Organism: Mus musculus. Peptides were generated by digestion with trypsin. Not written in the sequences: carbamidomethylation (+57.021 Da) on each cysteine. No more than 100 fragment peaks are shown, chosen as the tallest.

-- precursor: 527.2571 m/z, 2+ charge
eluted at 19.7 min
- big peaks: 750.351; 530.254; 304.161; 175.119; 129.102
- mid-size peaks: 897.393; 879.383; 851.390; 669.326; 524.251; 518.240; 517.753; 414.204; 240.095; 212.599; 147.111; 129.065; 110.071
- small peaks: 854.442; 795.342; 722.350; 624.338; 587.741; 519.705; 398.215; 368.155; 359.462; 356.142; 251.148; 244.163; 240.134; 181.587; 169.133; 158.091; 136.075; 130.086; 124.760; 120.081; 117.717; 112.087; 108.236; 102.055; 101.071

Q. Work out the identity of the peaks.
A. 175.12 y1, 304.16 y2, 530.25 y4, 240.10 b2, 368.16 b3, 524.25 b4, 750.35 b6, 879.38 b7, 158.09 y1-NH3, 669.33 y5-NH3, 722.35 a6, 356.14 int(PEE), 101.07 Q immonium, 102.06 E immonium, 112.09 R-NH3 immonium

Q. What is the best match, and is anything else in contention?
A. (pyro)-QQQRPEER (99%)